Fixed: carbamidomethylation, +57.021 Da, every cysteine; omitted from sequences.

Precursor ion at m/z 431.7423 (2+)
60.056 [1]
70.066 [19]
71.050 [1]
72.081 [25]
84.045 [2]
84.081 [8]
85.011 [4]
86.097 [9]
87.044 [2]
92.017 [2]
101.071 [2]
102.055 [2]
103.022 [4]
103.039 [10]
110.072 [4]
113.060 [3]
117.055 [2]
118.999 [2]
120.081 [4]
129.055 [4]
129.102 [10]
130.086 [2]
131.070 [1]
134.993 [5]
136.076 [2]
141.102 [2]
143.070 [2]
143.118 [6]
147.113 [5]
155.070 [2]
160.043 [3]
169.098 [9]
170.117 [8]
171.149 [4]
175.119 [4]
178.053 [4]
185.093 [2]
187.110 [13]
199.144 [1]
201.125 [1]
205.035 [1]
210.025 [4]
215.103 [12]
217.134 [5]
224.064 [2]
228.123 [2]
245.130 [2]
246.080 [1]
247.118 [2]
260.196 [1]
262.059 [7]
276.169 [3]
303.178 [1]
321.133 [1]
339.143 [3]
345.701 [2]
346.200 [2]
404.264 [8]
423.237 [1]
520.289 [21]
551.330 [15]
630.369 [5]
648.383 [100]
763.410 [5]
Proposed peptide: VDPFTRK, firm
PTMs: none; Formula: C39H63N11O11; Calculated mass: 861.4709 Da; Precursor mass error: -0.9 ppm; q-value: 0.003; Precursor neutral mass: 861.470 Da; Order not shown by the fragments: T5-R6
Fragment ions:
- 648.383: y5
- 72.081: imm V
- 70.066: imm P
- 551.330: y4
- 187.110: a2
- 215.103: b2
- 129.102: y1-18
- 404.264: y3
- 84.081: imm K-17
- 763.410: y6
- 147.113: y1
- 630.369: y5-18
- 217.134: int(PF-28)
- 120.081: imm F
- 276.169: y4^2
- 130.086: y1-17
- 245.130: int(PF)

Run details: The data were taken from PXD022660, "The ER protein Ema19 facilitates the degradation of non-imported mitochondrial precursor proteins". Species in the dataset: Chlamydomonas reinhardtii and Saccharomyces cerevisiae. Recorded for this sample: material: cell lysate; medium: full medium with 2% glucose; extract: GFP-Trap co-immunoprecipitation, on-bead tryptic digest. Digestion protease: trypsin. Spectra were acquired on Q Exactive HF. The peak lists were processed by MaxQuant, which moves fragments of known charge to their 1+ m/z.